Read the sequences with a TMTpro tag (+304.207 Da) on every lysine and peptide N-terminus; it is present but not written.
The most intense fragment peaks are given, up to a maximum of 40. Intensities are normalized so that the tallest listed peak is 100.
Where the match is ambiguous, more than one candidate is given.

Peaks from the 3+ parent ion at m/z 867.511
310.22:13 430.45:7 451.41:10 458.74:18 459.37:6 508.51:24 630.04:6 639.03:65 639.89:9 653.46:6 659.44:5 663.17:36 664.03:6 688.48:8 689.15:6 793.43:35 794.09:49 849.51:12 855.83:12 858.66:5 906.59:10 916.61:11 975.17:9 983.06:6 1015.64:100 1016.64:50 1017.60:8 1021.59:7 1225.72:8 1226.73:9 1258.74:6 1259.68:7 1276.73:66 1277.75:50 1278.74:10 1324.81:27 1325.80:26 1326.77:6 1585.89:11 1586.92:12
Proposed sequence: VAAIEAGVPIVPGTDGPVTTK
Match probability: 99%
Mods: only the fixed ones
Chemical formula: C105[13C]14H200N24[15N]4O35
Calculated monoisotopic mass: 2599.5082 Da
Share of listed intensity explained: 80%
From protein: Pyruvate carboxylase (Pcb, Q0E9E2)
Residues: 159-179
Taxon: Drosophila melanogaster
Peak annotations: 1015.64 (b8); 1276.73 (y10); 639.03 (y10^2); 1016.64 (b8 isotope); 1277.75 (y10 isotope); 663.17 (b11^2); 793.43 (y13^2); 1324.81 (b11); 1325.80 (b11 isotope); 508.51 (b8^2); 458.74 (b7^2); 1586.92 (y13 isotope); 849.51 (y5); 1585.89 (y13); 916.61 (b7); 451.41 (y1); 906.59 (y6); 1225.72 (b10); 688.48 (y11^2); 430.45 (b6^2); 1259.68 (y10-17); 1021.59 (y7); 1258.74 (y10-18); 653.46 (y3); 630.04 (y10-18^2); 659.44 (b4)

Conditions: Species of origin: Drosophila melanogaster. Recorded for this sample: material: larval brain; extract: streptavidin pull-down of biotinylated proteins. Enzymatic digestion was performed using trypsin. The instrument was Orbitrap Fusion Lumos, and the fragmentation method was CID. Expect fragment mass errors of up to 0.5 m/z.